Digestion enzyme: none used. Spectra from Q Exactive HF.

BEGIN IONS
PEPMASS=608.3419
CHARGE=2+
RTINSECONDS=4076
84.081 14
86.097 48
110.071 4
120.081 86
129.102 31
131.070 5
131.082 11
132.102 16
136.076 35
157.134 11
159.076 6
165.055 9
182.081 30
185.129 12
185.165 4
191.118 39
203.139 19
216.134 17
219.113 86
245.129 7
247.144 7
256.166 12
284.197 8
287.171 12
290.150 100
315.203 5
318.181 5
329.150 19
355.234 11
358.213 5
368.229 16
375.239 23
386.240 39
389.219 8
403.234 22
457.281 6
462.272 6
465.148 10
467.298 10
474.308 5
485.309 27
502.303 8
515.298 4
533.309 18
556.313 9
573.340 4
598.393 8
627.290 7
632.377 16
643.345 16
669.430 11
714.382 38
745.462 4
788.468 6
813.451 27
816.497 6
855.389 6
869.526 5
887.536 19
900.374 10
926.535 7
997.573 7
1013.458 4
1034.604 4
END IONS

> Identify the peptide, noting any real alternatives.
FAALVASKVFY
Certainty: 99%

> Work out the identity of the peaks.
K-NH3 immonium 84.08
L/I immonium 86.10
F immonium 120.08
int AS-CO 131.08
Y immonium 136.08
int AL-CO 157.13
int AS 159.08
y1 182.08
int AL 185.13
a2 191.12
int SK 216.13
b2 219.11
int VF 247.14
int AAL 256.17
int ALV 284.20
int ASK 287.17
b3 290.15
int SKV 315.20
y2 329.15
int AALV 355.23
a4 375.24
int VASK 386.24
b4 403.23
int SKVF 462.27
a5 474.31
b5 502.30
y4 556.31
b6 573.34
y5 643.35
y6 714.38
b8 788.47
y7 813.45
b9-H2O 869.53
b9 887.54
y8 926.54
y9 997.57
b10 1034.60

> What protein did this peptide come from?
26S proteasome non-ATPase regulatory subunit 1 (PSMD1, Q99460, Homo sapiens), residues 59 to 69.